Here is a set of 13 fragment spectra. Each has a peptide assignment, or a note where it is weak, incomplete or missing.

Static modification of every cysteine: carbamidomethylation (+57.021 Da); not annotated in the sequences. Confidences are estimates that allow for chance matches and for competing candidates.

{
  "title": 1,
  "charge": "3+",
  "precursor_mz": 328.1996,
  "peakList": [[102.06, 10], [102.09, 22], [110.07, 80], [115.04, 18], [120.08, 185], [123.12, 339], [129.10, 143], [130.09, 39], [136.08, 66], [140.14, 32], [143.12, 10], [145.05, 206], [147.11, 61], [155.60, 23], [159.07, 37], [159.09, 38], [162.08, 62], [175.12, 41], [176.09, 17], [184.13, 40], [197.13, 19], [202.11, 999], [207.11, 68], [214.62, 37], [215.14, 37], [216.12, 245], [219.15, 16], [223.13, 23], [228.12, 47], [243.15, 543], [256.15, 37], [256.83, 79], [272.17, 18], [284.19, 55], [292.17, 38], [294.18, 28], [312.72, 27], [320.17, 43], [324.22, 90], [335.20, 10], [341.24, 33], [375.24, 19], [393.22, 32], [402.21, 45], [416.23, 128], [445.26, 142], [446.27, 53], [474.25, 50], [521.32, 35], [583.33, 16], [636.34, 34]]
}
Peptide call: unassigned

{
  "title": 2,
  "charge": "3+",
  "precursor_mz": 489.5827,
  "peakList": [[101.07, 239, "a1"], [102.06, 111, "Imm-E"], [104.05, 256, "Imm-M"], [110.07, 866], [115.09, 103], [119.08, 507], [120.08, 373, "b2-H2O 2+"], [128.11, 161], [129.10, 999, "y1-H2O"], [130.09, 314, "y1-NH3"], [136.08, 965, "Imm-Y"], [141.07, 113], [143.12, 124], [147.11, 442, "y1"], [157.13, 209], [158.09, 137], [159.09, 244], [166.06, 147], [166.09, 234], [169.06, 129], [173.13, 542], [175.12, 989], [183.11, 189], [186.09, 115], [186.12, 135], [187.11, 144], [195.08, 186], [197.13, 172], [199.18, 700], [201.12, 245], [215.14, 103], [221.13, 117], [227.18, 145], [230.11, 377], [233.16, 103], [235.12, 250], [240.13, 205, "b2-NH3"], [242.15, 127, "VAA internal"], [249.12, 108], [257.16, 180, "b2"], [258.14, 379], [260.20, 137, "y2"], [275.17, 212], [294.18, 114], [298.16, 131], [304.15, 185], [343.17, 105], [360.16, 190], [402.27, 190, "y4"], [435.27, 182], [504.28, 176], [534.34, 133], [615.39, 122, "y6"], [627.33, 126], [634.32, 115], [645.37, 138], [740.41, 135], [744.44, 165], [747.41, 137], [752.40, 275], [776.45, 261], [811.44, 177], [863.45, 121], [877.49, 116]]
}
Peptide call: QKDEMGYNVAALK 75%; else anything else 25%

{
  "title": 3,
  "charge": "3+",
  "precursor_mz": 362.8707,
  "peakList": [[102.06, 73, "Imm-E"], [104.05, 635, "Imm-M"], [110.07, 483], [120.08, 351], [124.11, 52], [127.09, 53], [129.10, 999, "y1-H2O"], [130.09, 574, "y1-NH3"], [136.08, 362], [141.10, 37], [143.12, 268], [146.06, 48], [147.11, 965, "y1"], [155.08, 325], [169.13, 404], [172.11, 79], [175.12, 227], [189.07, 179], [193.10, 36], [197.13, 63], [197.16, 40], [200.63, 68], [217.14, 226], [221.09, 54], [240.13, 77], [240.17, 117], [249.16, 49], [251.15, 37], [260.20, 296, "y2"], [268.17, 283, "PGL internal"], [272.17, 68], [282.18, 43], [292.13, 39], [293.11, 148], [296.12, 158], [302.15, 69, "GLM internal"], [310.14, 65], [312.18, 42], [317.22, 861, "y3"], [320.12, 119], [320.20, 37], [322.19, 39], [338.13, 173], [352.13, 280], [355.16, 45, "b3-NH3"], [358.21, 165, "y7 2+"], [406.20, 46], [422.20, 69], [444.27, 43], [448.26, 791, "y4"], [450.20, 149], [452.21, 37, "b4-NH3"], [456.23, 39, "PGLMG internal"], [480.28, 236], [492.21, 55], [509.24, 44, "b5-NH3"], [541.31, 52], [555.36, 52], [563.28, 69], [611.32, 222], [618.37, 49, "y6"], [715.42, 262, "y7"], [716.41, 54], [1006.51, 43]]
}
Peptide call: NEKPGLMGLK 95%
Backbone bonds with an ion: 6 of 9
Organism: Neurospora crassa
Residues whose order the peaks leave open: N1-K3, G5-L6

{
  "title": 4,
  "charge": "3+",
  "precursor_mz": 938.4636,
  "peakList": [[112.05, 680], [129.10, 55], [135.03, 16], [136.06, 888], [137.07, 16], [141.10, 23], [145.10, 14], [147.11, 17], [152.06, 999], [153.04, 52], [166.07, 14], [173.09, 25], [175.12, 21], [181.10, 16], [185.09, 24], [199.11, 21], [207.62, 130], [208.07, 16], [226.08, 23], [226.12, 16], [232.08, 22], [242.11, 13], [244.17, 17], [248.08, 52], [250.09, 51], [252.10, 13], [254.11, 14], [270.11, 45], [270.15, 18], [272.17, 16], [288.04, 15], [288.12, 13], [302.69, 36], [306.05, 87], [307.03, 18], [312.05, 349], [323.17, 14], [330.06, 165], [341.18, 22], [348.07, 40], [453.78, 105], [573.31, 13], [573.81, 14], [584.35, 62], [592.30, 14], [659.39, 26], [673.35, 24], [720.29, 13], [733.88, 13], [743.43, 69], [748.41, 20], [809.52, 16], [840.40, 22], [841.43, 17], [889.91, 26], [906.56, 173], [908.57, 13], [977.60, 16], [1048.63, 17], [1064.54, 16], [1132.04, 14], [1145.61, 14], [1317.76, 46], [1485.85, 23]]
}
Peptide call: no confident match

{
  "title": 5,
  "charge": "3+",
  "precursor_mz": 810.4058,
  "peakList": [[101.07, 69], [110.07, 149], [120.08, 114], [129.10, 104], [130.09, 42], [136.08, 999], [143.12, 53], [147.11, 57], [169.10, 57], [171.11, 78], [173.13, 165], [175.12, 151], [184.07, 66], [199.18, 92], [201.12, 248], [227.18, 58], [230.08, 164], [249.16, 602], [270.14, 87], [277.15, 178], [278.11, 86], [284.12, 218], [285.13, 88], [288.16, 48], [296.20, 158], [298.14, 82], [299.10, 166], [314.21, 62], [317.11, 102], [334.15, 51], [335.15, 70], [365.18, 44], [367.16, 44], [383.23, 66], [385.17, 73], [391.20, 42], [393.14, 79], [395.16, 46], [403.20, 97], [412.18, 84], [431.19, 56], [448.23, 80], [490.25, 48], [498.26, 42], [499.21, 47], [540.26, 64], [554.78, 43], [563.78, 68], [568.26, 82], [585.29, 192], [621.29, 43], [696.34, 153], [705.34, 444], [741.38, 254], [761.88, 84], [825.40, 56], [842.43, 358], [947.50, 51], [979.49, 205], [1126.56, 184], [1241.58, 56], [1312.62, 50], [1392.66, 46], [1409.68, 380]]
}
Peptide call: not identified

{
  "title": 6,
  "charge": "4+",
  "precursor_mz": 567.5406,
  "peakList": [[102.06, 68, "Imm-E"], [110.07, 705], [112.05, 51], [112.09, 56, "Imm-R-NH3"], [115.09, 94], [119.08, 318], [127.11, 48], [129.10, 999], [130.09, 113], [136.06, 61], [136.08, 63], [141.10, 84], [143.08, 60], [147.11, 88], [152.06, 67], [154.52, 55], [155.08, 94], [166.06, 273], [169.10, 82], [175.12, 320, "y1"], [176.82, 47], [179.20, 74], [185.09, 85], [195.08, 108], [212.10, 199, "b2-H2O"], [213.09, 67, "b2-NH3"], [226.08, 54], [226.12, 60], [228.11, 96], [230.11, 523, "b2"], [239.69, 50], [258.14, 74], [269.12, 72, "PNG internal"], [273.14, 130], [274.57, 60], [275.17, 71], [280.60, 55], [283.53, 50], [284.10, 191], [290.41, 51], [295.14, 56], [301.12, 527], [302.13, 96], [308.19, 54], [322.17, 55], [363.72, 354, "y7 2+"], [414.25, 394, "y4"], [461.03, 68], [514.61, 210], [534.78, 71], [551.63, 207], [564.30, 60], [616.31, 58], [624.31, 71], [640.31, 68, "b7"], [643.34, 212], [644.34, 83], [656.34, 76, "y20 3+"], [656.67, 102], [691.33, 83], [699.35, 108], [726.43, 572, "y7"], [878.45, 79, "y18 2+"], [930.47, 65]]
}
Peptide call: TQAPNGAGAGKDKETDPSKPAAR 90%
Backbone bonds with an ion: 7 of 22
Organism: Neurospora crassa
Residues whose order the peaks leave open: T1-Q2, P4-N5, G6-A7, G8-D16, P17-K19, P20-A22

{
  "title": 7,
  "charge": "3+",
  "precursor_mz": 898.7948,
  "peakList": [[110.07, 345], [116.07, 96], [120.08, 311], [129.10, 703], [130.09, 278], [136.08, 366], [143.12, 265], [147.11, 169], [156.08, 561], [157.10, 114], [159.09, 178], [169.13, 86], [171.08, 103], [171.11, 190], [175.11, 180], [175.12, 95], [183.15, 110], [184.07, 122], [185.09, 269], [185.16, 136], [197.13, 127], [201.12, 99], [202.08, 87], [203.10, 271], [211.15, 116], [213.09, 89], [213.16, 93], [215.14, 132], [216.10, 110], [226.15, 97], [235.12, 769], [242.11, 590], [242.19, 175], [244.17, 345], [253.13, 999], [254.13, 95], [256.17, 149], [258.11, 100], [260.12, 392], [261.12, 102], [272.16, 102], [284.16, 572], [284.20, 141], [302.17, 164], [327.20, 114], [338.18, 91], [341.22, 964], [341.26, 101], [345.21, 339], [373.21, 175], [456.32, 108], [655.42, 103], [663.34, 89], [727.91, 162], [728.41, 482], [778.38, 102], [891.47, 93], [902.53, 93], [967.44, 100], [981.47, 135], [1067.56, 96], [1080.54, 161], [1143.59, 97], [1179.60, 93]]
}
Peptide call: not identified

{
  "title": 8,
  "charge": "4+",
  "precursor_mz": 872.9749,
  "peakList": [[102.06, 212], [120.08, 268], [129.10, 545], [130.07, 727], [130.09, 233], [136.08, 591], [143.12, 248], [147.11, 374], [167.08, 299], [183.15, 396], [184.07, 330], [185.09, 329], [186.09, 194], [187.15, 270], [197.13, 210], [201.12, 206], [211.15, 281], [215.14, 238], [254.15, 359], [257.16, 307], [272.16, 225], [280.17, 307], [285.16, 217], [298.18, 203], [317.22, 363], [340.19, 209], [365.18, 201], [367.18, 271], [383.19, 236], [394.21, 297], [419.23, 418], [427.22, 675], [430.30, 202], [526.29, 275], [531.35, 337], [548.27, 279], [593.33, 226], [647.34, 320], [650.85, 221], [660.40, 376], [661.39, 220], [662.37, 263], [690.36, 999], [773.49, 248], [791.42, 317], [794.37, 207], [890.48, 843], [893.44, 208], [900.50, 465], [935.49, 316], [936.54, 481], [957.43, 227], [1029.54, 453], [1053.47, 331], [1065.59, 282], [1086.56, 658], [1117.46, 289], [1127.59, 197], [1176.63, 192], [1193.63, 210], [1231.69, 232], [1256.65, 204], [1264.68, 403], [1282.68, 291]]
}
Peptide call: no reliable match

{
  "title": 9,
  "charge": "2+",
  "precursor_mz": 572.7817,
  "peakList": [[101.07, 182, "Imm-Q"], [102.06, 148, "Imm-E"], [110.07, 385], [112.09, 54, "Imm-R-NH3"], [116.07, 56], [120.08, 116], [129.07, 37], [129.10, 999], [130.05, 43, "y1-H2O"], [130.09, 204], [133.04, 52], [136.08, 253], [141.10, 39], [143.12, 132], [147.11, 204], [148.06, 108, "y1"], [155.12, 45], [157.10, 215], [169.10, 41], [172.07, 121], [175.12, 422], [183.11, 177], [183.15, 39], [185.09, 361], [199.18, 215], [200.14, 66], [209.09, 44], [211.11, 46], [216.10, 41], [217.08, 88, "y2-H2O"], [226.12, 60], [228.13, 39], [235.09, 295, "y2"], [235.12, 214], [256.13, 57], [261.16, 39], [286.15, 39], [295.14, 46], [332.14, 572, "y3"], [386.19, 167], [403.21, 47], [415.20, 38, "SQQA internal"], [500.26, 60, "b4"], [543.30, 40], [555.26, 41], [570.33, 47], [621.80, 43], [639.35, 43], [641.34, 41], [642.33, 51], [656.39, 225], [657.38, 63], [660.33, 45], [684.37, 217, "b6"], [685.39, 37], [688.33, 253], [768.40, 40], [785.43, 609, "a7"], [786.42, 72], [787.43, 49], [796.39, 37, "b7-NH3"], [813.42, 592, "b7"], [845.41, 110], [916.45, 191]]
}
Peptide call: RSQQALEPSE 90%
Backbone bonds with an ion: 5 of 9
Organism: Neurospora crassa
Residues whose order the peaks leave open: R1-Q4, A5-L6

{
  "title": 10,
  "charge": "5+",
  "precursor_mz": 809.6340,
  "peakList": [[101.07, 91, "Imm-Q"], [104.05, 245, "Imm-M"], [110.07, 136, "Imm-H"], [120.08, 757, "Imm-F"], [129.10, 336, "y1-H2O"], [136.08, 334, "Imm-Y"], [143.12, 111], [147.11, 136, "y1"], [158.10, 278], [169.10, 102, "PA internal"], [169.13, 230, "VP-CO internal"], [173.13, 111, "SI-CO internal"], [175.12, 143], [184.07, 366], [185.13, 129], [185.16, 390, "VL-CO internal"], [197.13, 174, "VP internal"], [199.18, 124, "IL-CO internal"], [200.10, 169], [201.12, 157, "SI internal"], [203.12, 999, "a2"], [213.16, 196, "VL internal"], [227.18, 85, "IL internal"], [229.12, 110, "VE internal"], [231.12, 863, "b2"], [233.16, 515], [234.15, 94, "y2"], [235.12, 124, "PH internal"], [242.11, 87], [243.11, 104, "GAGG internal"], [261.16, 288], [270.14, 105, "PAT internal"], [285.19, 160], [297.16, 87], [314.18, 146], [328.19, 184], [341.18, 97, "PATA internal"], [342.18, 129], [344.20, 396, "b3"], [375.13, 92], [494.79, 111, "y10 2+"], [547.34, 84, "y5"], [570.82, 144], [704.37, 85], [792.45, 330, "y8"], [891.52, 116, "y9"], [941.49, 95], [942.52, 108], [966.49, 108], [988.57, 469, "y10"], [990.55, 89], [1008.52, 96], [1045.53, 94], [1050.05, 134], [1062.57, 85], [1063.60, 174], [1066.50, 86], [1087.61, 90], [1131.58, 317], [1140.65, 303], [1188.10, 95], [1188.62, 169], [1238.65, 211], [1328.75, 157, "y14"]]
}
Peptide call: MVLVGAGGVPHEQLVEM(ox)ADKYFSKLPATAPVSSASILSK 60%; else anything else 40%

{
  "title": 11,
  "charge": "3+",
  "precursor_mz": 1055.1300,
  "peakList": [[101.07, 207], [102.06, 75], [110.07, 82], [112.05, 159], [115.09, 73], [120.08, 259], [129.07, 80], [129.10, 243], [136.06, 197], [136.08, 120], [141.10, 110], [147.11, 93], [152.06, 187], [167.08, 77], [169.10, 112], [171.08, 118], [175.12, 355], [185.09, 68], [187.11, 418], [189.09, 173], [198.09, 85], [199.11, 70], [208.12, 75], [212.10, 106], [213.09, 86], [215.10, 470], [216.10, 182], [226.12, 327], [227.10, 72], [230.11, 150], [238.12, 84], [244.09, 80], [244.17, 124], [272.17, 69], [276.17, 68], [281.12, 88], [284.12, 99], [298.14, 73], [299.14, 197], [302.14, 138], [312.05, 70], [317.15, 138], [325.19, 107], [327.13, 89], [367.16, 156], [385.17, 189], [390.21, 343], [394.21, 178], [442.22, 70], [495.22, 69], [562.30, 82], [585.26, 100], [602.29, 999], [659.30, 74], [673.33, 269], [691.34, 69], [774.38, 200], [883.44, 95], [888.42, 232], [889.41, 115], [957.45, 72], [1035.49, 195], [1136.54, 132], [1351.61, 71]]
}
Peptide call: not identified

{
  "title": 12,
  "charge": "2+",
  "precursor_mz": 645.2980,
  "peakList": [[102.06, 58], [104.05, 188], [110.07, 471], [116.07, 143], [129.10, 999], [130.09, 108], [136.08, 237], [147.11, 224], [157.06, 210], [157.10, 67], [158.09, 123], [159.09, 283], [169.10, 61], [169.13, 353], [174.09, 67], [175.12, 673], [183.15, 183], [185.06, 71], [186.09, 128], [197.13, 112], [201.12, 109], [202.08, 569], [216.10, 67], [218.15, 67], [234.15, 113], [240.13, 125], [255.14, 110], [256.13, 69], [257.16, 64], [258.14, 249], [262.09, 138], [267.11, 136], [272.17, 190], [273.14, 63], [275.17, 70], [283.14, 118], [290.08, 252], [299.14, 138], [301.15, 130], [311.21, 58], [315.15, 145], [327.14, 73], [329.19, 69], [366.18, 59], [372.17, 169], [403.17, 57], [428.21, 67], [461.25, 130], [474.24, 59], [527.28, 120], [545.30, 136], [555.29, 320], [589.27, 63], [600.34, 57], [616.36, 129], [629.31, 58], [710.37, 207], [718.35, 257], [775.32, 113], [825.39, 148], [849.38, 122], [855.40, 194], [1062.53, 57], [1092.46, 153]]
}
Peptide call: not identified

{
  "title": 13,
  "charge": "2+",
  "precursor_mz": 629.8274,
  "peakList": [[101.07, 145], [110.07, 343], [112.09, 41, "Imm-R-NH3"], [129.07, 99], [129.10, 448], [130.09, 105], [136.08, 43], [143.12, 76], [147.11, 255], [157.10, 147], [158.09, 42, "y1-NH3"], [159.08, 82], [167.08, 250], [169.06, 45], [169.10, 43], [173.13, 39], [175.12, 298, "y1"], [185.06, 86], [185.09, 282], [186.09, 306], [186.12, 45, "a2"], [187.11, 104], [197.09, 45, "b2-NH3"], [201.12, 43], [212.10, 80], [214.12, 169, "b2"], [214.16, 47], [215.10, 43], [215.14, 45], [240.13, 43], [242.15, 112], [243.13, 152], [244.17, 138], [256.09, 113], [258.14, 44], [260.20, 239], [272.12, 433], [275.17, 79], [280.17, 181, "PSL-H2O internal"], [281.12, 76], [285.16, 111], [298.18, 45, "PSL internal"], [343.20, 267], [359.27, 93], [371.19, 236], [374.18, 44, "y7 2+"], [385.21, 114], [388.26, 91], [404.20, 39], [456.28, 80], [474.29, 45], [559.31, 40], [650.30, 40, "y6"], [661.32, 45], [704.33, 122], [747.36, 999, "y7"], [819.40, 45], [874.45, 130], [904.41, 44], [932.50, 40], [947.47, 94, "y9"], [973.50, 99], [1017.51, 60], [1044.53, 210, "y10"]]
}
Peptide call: VNPSLPGSETTR isolated at M+1 75%; else anything else 25%

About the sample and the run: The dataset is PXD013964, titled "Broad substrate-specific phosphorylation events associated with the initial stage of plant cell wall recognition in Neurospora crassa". Sample organism: Neurospora crassa. Digested with trypsin. These spectra were measured on Q Exactive.